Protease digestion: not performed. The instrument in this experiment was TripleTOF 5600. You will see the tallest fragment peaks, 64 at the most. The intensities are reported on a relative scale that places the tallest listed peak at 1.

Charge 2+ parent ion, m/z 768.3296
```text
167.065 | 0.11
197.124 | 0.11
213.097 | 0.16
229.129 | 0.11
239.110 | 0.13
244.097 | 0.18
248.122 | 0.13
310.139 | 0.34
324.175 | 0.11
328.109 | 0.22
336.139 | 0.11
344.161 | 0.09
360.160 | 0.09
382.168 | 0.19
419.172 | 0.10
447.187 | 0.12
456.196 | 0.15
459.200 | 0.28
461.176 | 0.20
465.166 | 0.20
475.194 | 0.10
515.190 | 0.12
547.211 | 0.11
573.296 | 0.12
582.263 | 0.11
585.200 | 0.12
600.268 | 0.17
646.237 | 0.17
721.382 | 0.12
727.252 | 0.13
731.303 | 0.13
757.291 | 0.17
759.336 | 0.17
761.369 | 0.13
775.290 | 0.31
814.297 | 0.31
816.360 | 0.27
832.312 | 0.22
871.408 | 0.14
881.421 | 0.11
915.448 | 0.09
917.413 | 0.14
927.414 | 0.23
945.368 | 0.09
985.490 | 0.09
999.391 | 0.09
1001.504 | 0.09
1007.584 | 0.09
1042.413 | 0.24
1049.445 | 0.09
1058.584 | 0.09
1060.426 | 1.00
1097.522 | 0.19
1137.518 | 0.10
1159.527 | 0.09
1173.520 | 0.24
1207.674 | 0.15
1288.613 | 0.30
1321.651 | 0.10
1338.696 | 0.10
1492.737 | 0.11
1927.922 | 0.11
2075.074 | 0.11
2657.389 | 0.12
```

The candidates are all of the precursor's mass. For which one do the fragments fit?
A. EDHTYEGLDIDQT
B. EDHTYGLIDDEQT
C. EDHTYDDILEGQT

Final answer: A, EDHTYEGLDIDQT. In terms of matched b and y ions, the counts are 8 for A, 4 for B and 2 for C.

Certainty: very high, 99%
Marked peaks: y(2) (248.122), y(4)-NH3 (459.200), b(4)-H2O (465.166), b(5) (646.237), b(6)-H2O (757.291), parent-H2O 2+ (759.336), y(7) (761.369), b(6) (775.290), b(7)-H2O (814.297), b(7) (832.312), a(8) (917.413), b(8)-H2O (927.414), b(8) (945.368), b(9)-H2O (1042.413), b(9) (1060.426), y(10)-NH3 (1137.518), b(10) (1173.520)